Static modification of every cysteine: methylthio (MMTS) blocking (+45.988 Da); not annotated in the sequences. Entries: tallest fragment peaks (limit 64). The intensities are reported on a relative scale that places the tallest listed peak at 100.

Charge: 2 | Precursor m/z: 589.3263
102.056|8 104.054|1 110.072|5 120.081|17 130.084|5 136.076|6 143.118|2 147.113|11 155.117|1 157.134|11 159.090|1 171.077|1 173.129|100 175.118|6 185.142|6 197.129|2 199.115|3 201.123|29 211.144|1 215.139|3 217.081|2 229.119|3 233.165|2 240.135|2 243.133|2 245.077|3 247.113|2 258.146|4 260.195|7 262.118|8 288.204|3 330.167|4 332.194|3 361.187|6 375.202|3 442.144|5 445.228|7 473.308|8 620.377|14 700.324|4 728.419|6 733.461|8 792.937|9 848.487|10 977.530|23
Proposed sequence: SLEDIFNVLK
Match confidence: 0.99
Modified residues: none
Chemical formula: C54H88N12O17
Theoretical neutral mass: 1176.6390 Da
Explained intensity: 75%
From protein: Carnitine O-palmitoyltransferase 2, mitochondrial (CPT2, A0A8V1A689)
Taxon: Gallus gallus
Precursor neutral mass: 1176.638 Da
Fragment annotation: 147.113 (y1), 260.195 (y2), 473.308 (y4), 620.377 (y5), 733.461 (y6), 848.487 (y7), 977.530 (y8), 201.123 (b2), 330.167 (b3), 130.084 (y1-NH3), 173.129 (a2), 215.139 (int LE-CO), 217.081 (int ED-CO), 229.119 (int DI), 243.133 (int LE), 245.077 (int ED), 262.118 (int FN), 361.187 (int FNV), 375.202 (int IFN), 102.056 (imm. E), 120.081 (imm. F)

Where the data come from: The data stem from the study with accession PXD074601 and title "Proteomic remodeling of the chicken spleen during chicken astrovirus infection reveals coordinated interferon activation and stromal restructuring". This one is from Gallus gallus. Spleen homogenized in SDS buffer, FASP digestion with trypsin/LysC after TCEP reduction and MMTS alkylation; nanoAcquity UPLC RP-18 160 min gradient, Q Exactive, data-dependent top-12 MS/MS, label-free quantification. Sample conditions: strain: specific-pathogen-free White Leghorn; material: spleen; time: 4 days post-infection. Cleaved with trypsin. Which instrument? Q Exactive.